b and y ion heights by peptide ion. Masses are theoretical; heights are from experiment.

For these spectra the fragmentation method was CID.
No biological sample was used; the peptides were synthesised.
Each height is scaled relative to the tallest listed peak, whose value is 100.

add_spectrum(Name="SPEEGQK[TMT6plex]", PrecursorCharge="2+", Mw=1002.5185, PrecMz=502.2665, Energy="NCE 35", ions=[(185.092, 10, "b2"), (314.135, 21, "b3"), (376.276, 81, "y1"), (410.224, 8, "y5^2"), (443.177, 37, "b4"), (458.750, 50, "y6^2"), (561.356, 100, "y3"), (628.257, 18, "b6"), (690.398, 51, "y4"), (819.441, 18, "y5")])

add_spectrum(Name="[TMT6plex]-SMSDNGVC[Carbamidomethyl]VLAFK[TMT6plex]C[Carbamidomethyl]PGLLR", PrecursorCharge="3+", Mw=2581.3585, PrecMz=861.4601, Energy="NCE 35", ions=[(317.202, 10, "b1"), (401.287, 5, "y3"), (448.243, 10, "b2"), (535.275, 19, "b3"), (536.829, 14, "y7^2"), (555.361, 24, "y5"), (610.363, 38, "y8^2"), (645.881, 24, "y9^2"), (650.302, 76, "b4"), (702.423, 19, "y10^2"), (715.392, 33, "y6"), (751.958, 14, "y11^2"), (764.345, 33, "b5"), (821.366, 43, "b6"), (831.973, 43, "y12^2"), (881.507, 5, "y13^2"), (910.018, 14, "y14^2"), (920.435, 48, "b7"), (934.494, 38, "b13^2"), (967.039, 100, "y15^2"), (1014.509, 33, "b14^2"), (1024.553, 14, "y16^2"), (1063.036, 5, "b15^2"), (1068.069, 19, "y17^2"), (1072.650, 24, "y7"), (1080.465, 19, "b8"), (1091.547, 10, "b16^2"), (1133.589, 14, "y18^2"), (1148.089, 24, "b17^2"), (1179.534, 19, "b9"), (1204.631, 48, "b18^2"), (1219.718, 24, "y8"), (1290.755, 29, "y9"), (1292.618, 19, "b10"), (1363.655, 10, "b11"), (1403.839, 10, "y10")])

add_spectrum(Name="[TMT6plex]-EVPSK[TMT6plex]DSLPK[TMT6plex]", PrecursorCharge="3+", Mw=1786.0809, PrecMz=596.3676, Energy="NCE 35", ions=[(359.213, 28, "b1"), (376.276, 10, "y1"), (458.281, 35, "b2"), (473.328, 72, "y2"), (500.316, 12, "b5^2"), (555.334, 1, "b3"), (557.829, 100, "b6^2"), (573.368, 6, "y6^2"), (586.413, 18, "y3"), (601.345, 13, "b7^2"), (616.884, 3, "y7^2"), (642.366, 4, "b4"), (657.887, 42, "b8^2"), (665.411, 93, "y8^2"), (673.445, 51, "y4"), (706.414, 4, "b9^2"), (714.945, 40, "y9^2"), (788.472, 6, "y5"), (1114.651, 3, "b6"), (1201.683, 1, "b7"), (1314.767, 5, "b8")])

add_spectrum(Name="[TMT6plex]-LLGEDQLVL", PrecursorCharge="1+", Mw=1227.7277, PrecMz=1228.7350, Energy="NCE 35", ions=[(456.338, 5, "b2"), (513.360, 2, "b3"), (642.402, 8, "b4"), (757.429, 44, "b5"), (885.488, 30, "b6"), (886.488, 3, "y8"), (998.572, 61, "b7"), (1097.640, 100, "b8")])

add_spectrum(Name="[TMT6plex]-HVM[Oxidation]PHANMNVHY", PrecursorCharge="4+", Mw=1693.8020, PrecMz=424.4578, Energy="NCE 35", ions=[(182.081, 29, "y1"), (184.118, 4, "b1^2"), (233.652, 6, "b2^2"), (307.170, 29, "b3^2"), (319.140, 19, "y2"), (332.150, 8, "y5^2"), (344.846, 100, "b7^3"), (355.696, 4, "b4^2"), (361.499, 2, "y9^3"), (367.229, 38, "b1"), (389.171, 12, "y6^2"), (410.511, 71, "y10^3"), (418.208, 23, "y3"), (443.534, 23, "y11^3"), (459.745, 23, "b6^2"), (466.298, 25, "b2"), (493.219, 8, "y8^2"), (505.250, 62, "b11^3"), (516.766, 42, "b7^2"), (532.251, 33, "y4"), (541.745, 29, "y9^2"), (582.286, 19, "b8^2"), (613.333, 27, "b3"), (615.263, 12, "y10^2"), (639.308, 71, "b9^2"), (663.292, 25, "y5"), (664.797, 10, "y11^2"), (688.842, 37, "b10^2"), (777.335, 12, "y6"), (848.372, 2, "y7")])

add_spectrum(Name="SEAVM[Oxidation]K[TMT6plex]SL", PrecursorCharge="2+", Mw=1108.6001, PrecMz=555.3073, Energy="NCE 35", ions=[(217.082, 18, "b2"), (219.134, 3, "y2"), (288.119, 39, "b3"), (362.217, 11, "y4^2"), (387.187, 27, "b4"), (411.751, 31, "y5^2"), (446.244, 100, "b6^2"), (447.270, 81, "y6^2"), (489.760, 78, "b7^2"), (511.791, 11, "y7^2"), (534.223, 43, "b5"), (576.392, 47, "y3"), (723.427, 100, "y4"), (822.496, 21, "y5"), (891.481, 6, "b6"), (893.533, 12, "y6")])

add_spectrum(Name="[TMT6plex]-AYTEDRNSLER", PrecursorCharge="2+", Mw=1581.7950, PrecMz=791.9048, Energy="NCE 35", ions=[(301.207, 4, "b1"), (304.162, 1, "y2"), (417.246, 2, "y3"), (445.228, 1, "y7^2"), (464.271, 4, "b2"), (504.278, 20, "y4"), (509.749, 2, "y8^2"), (560.273, 3, "y9^2"), (565.318, 5, "b3"), (583.786, 3, "b8^2"), (618.321, 14, "y5"), (640.328, 5, "b9^2"), (641.805, 5, "y10^2"), (694.361, 17, "b4"), (704.849, 40, "b10^2"), (774.422, 100, "y6"), (809.388, 61, "b5"), (889.449, 6, "y7"), (965.489, 8, "b6"), (1079.532, 3, "b7"), (1279.648, 2, "b9"), (1408.691, 19, "b10")])

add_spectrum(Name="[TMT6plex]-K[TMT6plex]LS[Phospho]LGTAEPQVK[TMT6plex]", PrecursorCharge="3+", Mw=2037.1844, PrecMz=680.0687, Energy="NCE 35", ions=[(294.218, 4, "b1^2"), (350.731, 29, "y4^2"), (376.276, 26, "y1"), (415.253, 2, "y5^2"), (434.259, 4, "b3^2"), (475.344, 16, "y2"), (490.801, 2, "b4^2"), (501.295, 2, "y7^2"), (519.312, 7, "b5^2"), (529.806, 2, "y8^2"), (569.836, 3, "b6^2"), (586.348, 69, "y9^2"), (587.428, 7, "b1"), (603.403, 14, "y3"), (605.354, 6, "b7^2"), (669.875, 38, "b8^2"), (700.512, 100, "b2"), (718.402, 3, "b9^2"), (726.389, 2, "y11^2"), (829.498, 13, "y5"), (831.965, 5, "b11^2"), (900.535, 13, "y6"), (1001.583, 9, "y7"), (1058.604, 4, "y8"), (1171.688, 4, "y9"), (1338.743, 3, "b8")])

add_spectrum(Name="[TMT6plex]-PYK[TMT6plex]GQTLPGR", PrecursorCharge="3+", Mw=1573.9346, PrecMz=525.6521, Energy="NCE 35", ions=[(175.119, 12, "y1"), (329.193, 19, "y3"), (424.276, 26, "b3^2"), (442.277, 9, "y4"), (452.786, 9, "b4^2"), (490.286, 9, "b2"), (543.325, 26, "y5"), (567.340, 81, "b6^2"), (623.882, 100, "b7^2"), (624.867, 30, "y9^2"), (671.383, 5, "y6"), (672.408, 5, "b8^2"), (700.919, 49, "b9^2"), (728.405, 16, "y7")])

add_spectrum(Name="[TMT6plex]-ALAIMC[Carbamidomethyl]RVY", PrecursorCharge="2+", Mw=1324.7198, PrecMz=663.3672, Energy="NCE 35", ions=[(281.150, 2, "y2"), (301.207, 19, "b1"), (414.291, 19, "b2"), (437.251, 4, "y3"), (456.725, 2, "y7^2"), (485.328, 27, "b3"), (523.296, 100, "b7^2"), (572.830, 79, "b8^2"), (597.281, 8, "y4"), (598.413, 37, "b4"), (728.322, 16, "y5"), (729.453, 29, "b5"), (841.406, 17, "y6"), (889.484, 7, "b6"), (912.443, 26, "y7"), (1025.527, 24, "y8")])

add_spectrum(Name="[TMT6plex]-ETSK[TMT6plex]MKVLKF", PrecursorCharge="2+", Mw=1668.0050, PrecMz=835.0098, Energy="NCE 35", ions=[(294.181, 2, "y2"), (407.265, 3, "y3"), (506.334, 5, "y4"), (518.299, 4, "b5^2"), (582.347, 24, "b6^2"), (688.423, 97, "b8^2"), (752.470, 100, "b9^2"), (1035.591, 5, "b5"), (1163.686, 6, "b6"), (1375.838, 13, "b8")])

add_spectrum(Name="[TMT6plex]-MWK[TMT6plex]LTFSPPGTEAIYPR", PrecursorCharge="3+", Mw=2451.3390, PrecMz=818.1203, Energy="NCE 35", ions=[(272.172, 2, "y2"), (361.211, 5, "b1"), (435.235, 5, "y3"), (452.778, 15, "b3^2"), (453.738, 2, "y8^2"), (502.264, 6, "y9^2"), (509.320, 12, "b4^2"), (547.290, 5, "b2"), (548.319, 4, "y4"), (550.790, 33, "y10^2"), (559.843, 43, "b5^2"), (619.356, 34, "y5"), (633.378, 46, "b6^2"), (667.841, 14, "y12^2"), (676.894, 100, "b7^2"), (718.364, 1, "y13^2"), (725.420, 5, "b8^2"), (748.399, 4, "y6"), (773.946, 1, "b9^2"), (774.906, 2, "y14^2"), (802.457, 4, "b10^2"), (849.446, 3, "y7"), (852.981, 2, "b11^2"), (904.548, 3, "b3"), (906.468, 7, "y8"), (917.502, 15, "b12^2"), (953.021, 19, "b13^2"), (1003.521, 24, "y9"), (1009.563, 12, "b14^2"), (1017.632, 3, "b4"), (1046.575, 13, "y16^2"), (1091.095, 3, "b15^2"), (1100.573, 46, "y10"), (1118.680, 3, "b5"), (1139.621, 7, "b16^2"), (1187.605, 21, "y11"), (1265.748, 5, "b6"), (1334.674, 13, "y12"), (1352.780, 16, "b7"), (1435.722, 5, "y13"), (1548.806, 2, "y14")])

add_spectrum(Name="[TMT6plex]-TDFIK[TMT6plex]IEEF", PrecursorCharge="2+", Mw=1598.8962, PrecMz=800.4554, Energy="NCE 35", ions=[(331.218, 6, "b1"), (446.245, 54, "b2"), (504.302, 1, "y6^2"), (532.331, 37, "b5^2"), (577.837, 7, "y7^2"), (588.873, 33, "b6^2"), (593.313, 12, "b3"), (635.350, 31, "y8^2"), (653.395, 100, "b7^2"), (706.397, 13, "b4"), (717.916, 93, "b8^2"), (894.513, 19, "y5"), (1007.597, 11, "y6"), (1063.655, 2, "b5"), (1154.666, 55, "y7"), (1176.739, 2, "b6"), (1269.693, 10, "y8")])